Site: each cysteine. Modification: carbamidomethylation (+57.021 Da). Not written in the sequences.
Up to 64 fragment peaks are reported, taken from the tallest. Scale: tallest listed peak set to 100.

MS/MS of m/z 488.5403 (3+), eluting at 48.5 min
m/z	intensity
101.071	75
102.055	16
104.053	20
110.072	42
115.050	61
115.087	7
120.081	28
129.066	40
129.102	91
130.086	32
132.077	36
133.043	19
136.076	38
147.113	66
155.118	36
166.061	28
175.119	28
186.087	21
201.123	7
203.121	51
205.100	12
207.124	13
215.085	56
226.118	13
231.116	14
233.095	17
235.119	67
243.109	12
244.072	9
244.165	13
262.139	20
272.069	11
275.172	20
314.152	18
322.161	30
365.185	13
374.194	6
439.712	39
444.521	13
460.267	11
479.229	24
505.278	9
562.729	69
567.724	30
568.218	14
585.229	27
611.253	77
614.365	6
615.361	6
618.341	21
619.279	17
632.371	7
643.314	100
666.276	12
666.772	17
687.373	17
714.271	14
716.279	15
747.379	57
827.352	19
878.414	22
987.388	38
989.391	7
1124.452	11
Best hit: GGQPHCLECYDK
Chance of being right: 0.99
Could also be: none found
Modifications: only the fixed ones
Molecular formula: C60H90N18O21S2
Precursor error: +1.5 ppm
Cleavages seen: 9 of 11
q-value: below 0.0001
Precursor neutral mass: 1462.599 Da
Order taken from the database: C9-Y10
Fragment matches:
* 147.113 = y1
* 262.139 = y2
* 585.229 = y4
* 714.271 = y5
* 827.352 = y6
* 987.388 = y7
* 1124.452 = y8
* 562.729 = y8 2+
* 611.253 = y9 2+
* 115.050 = b2
* 243.109 = b3
* 129.102 = y1-H2O
* 130.086 = y1-NH3
* 568.218 = y4-NH3
* 666.276 = y10-H2O 2+
* 666.772 = y10-NH3 2+
* 101.071 = Imm-Q
* 102.055 = Imm-E
* 110.072 = Imm-H
* 133.043 = Imm-C(cam)
* 136.076 = Imm-Y

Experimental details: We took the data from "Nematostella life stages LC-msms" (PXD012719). The analysed material came from Nematostella vectensis. Digestion protease: trypsin. Recorded with HCD fragmentation (instrument: Q Exactive).